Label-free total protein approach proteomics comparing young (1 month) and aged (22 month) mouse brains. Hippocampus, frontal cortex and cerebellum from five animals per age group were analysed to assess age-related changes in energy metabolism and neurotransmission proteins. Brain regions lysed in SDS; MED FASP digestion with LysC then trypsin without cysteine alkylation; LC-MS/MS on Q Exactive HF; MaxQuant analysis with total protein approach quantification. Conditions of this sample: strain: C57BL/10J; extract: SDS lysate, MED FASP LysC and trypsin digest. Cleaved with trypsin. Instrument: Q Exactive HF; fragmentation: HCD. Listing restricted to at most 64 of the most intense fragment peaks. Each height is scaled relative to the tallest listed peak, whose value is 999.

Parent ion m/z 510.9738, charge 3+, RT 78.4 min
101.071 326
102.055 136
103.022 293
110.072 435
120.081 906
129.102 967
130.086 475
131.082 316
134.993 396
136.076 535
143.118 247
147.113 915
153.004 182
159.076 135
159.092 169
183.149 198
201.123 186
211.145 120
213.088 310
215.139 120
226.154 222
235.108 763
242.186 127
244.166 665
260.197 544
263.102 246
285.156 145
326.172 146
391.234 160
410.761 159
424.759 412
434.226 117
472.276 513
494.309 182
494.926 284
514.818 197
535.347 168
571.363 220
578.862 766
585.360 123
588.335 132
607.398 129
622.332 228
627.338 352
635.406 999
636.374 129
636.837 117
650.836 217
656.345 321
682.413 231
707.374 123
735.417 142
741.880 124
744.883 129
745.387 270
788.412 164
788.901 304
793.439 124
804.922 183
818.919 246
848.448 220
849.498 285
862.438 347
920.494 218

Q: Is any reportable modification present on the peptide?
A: Yes. Present: cyclisation to pyroglutamate on the N-terminus.

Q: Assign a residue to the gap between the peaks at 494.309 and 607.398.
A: Taking the difference yields 113.089, in agreement with leucine or isoleucine (L/I), residue mass 113.084.

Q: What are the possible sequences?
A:
- (-17.03)-QLRLINQPLPDLK [confident, 99%]

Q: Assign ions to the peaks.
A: 147.113 y1 +K | 260.197 y2 +L | 472.276 y4 +PD | 585.360 y5 +L | 682.413 y6 +P | 494.309 b4 | 607.398 b5 +I | 849.498 b7 +NQ | 129.102 y1-H2O | 130.086 y1-NH3 | 242.186 y2-H2O | 793.439 y7-NH3 | 101.071 Imm-Q
Likely co-fragmented peptide: VGQIFAAWK/2 at m/z 510.29, with 285.156 b3 | 622.332 y5 | 735.417 y6 | 920.494 y8